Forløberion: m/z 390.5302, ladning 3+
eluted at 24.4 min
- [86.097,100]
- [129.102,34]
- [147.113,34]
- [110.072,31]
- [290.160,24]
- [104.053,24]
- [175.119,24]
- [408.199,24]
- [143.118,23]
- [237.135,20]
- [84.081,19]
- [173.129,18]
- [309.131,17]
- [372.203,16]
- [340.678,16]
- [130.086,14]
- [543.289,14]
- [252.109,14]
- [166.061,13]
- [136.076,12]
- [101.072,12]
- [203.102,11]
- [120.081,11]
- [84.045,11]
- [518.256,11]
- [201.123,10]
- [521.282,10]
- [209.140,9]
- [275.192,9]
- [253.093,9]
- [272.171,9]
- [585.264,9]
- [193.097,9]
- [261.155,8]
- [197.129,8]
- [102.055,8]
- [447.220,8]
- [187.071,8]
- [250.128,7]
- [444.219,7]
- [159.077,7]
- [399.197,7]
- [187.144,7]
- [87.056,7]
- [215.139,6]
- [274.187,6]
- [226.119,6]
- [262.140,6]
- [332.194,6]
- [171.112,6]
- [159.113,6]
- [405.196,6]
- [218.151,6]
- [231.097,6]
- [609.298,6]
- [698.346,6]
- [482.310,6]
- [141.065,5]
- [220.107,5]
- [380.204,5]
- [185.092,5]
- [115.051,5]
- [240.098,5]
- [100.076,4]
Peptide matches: {"NHGVIMADANK": "99%"}
PTMs: none
Chemical formula: C48H80N16O16S
Share of listed intensity explained: 45%
Bonds covered: 9 of 10
Taxon: Caenorhabditis elegans
Precursor neutral mass: 1168.569 Da
Residues whose order the peaks leave open: N1-H2
Ion assignments:
* 147.113 = y1
* 261.155 = y2
* 332.194 = y3
* 447.220 = y4
* 518.256 = y5
* 252.109 = b2
* 309.131 = b3
* 408.199 = b4
* 521.282 = b5
* 129.102 = y1-H2O
* 130.086 = y1-NH3
* 87.056 = a1
* 380.204 = a4
* 84.081 = immonium K-NH3
* 86.097 = immonium L/I
* 104.053 = immonium M
* 110.072 = immonium H

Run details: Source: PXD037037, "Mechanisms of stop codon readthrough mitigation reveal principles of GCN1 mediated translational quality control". The study covers Caenorhabditis elegans and Homo sapiens. Digestion was done with trypsin. Which instrument and fragmentation? Q Exactive HF and HCD.